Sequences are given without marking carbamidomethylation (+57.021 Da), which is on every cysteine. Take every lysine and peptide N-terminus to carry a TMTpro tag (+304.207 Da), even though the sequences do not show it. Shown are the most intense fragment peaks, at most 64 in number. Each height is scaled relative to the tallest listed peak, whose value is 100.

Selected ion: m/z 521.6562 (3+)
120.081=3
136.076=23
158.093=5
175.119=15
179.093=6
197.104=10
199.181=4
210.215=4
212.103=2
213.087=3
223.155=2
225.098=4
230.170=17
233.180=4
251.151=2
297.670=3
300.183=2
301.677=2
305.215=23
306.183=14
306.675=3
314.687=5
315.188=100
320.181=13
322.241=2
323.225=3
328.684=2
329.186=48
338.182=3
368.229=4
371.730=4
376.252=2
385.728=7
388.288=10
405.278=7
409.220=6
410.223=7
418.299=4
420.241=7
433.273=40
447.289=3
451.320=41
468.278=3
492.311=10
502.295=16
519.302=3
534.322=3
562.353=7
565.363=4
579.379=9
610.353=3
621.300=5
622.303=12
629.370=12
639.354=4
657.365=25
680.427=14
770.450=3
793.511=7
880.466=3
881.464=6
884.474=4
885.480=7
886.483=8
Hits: {"QSHLLTQK": "99%"}
Mods: only the fixed ones | Chemical formula: C57[13C]14H121N15[15N]4O19 | Share of listed intensity explained: 48% | Backbone bonds with an ion: 6 of 7 | Protein: 5-formyltetrahydrofolate cyclo-ligase (Mthfs, A0ABK0LXC0) | Position in protein: 32-39 | Taxon: Rattus norvegicus
Marked peaks:
mz,ion
197.104,int. SH-CO
223.155,int. HL-CO
225.098,int. SH
251.151,int. HL
305.215,intact tag
320.181,b3-H2O^2
329.186,b3^2
338.182,int. SHL
385.728,b4^2
405.278,a1
433.273,b1
451.320,y1
492.311,a2
502.295,b2-H2O
562.353,y2-NH3
579.379,y2
629.370,a3
639.354,b3-H2O
657.365,b3
680.427,y3
770.450,b4
793.511,y4

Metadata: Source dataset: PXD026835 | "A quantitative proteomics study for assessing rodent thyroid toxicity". Sample organism: Rattus norvegicus. The sample was digested using trypsin. Fragmentation by HCD; spectra measured on Q Exactive HF.